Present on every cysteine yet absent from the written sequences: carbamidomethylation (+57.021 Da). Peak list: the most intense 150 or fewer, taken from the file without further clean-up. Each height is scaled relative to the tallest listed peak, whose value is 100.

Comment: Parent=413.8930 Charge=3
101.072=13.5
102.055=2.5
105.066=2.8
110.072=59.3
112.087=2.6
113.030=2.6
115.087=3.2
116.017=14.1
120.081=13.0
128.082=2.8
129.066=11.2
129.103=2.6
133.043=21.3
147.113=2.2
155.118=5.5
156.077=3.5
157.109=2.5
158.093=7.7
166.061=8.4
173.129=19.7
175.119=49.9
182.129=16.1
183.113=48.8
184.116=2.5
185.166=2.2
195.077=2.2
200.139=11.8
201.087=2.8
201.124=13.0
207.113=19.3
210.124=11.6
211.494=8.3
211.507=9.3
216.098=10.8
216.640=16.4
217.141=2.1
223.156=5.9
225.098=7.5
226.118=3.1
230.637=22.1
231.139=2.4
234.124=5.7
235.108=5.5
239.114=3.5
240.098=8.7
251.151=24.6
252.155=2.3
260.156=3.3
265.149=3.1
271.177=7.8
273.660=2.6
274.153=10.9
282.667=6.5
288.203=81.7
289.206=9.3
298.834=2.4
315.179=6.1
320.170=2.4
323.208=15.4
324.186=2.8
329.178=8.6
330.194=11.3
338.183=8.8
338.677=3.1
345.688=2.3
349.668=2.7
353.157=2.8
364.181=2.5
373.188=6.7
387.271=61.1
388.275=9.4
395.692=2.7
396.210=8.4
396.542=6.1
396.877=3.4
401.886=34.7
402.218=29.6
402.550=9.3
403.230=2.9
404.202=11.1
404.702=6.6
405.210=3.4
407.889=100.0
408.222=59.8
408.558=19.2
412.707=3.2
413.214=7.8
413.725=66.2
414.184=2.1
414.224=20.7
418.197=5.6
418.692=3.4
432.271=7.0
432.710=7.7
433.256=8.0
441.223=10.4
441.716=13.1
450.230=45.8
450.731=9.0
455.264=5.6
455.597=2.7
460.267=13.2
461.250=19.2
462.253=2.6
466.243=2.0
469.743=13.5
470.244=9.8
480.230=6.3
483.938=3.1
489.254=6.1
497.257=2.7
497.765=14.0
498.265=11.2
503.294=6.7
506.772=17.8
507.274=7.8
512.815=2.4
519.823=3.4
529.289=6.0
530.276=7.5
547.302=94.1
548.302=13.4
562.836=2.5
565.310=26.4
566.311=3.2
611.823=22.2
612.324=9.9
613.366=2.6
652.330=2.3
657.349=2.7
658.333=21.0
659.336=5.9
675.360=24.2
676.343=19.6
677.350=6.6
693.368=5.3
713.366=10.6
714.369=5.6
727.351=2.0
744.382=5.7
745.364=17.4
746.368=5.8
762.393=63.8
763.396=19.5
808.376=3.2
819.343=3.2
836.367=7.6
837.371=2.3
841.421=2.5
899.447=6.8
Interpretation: QVLHSQCVLR, probability 99%
Elemental formula: C52H90N18O15S; Explained intensity: 63%; Protein match: FERM domain-containing protein 6 (FRMD6, Q96NE9); Taxon: Homo sapiens; Precursor neutral mass: 1238.657 Da; Order not fixed by the main ion series: Q1-V2
Peaks accounted for: 175.119 [y1 +R], 288.203 [y2 +L], 387.271 [y3 +V], 547.302 [y4 +C], 274.153 [y4^2+], 675.360 [y5 +Q], 338.183 [y5^2+], 762.393 [y6 +S], 899.447 [y7 +H], 450.230 [y7^2+], 506.772 [y8^2+ +L], 565.310 [b5], 693.368 [b6 +Q], 157.109 [y1-H2O], 158.093 [y1-NH3], 271.177 [y2-NH3], 529.289 [y4-H2O], 530.276 [y4-NH3], 658.333 [y5-NH3], 744.382 [y6-H2O], 745.364 [y6-NH3], 373.188 [y6-NH3^2+], 441.223 [y7-H2O^2+], 441.716 [y7-NH3^2+], 497.765 [y8-H2O^2+], 210.124 [b2-H2O], 323.208 [b3-H2O], 460.267 [b4-H2O], 461.250 [b4-NH3], 230.637 [b4-H2O^2+], 676.343 [b6-NH3], 338.677 [b6-NH3^2+], 836.367 [b7-NH3], 418.197 [b7-H2O^2+], 418.692 [b7-NH3^2+], 101.072 [a1], 200.139 [a2], 407.889 [prec-H2O^3+], 216.098 [int SQ], 223.156 [int LH-CO], 225.098 [int HS], 251.151 [int LH], 353.157 [int HSQ], 466.243 [int LHSQ], 110.072 [imm. H], 112.087 [imm. R-NH3], 133.043 [imm. C(cam)], 231.139 [b4-H2O^2+ isotope], 252.155 [int LH isotope], 289.206 [y2 isotope], 388.275 [y3 isotope], 408.222 [prec-H2O^3+ isotope], 408.558 [prec-H2O^3+ 2nd isotope], 450.731 [y7^2+ isotope], 462.253 [b4-NH3 isotope], 498.265 [y8-H2O^2+ isotope], 507.274 [y8^2+ isotope], 548.302 [y4 isotope], 566.311 [b5 isotope], 659.336 [y5-NH3 isotope], 677.350 [b6-NH3 isotope], 746.368 [y6-NH3 isotope], 763.396 [y6 isotope], 837.371 [b7-NH3 isotope]

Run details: Sample from Homo sapiens. Sample details: strain: U2OS; material: cells; method: Q Exactive HF; fraction: F5. Proteolytic enzyme: trypsin. MS/MS fragmentation: HCD.